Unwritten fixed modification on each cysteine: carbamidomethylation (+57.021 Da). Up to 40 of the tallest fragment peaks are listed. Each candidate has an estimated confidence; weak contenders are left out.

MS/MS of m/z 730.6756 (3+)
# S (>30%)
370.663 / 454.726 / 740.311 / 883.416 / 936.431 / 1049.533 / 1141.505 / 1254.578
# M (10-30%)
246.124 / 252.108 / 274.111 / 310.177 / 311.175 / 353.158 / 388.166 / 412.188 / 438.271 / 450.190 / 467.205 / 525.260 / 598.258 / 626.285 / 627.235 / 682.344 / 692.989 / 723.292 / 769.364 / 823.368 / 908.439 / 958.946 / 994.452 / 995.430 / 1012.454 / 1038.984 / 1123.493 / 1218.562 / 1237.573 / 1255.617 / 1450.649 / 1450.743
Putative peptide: LCNTHNPVIEENSEDKYK
Confidence: 0.99
Mods: only the fixed ones | Precursor error: -0.4 ppm | Explained intensity: 75% | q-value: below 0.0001 | Protein's organism: Sus scrofa | Observed mass: 2189.005 Da
Fragment matches:
| m/z | ion |
|---|---|
| 246.124 | a2 |
| 252.108 | internal-HN |
| 310.177 | y2 |
| 353.158 | internal-NTH |
| 370.663 | b6(2+) |
| 388.166 | b3 |
| 438.271 | y3 |
| 525.260 | b9(2+) |
| 682.344 | y5 |
| 723.292 | b6-NH3 |
| 740.311 | b6 |
| 769.364 | y6 |
| 883.416 | y7 |
| 908.439 | a8 |
| 936.431 | b8 |
| 958.946 | y16(2+) |
| 994.452 | y8-H2O |
| 995.430 | y8-NH3 |
| 1012.454 | y8 |
| 1038.984 | y17(2+) |
| 1049.533 | b9 |
| 1123.493 | y9-H2O |
| 1141.505 | y9 |
| 1237.573 | y10-NH3 |
| 1254.578 | y10 |

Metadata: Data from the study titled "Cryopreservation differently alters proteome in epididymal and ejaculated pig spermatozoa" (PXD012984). Sample origin: Sus scrofa domesticus. The protease used was trypsin. For these measurements the instrument was TripleTOF 5600.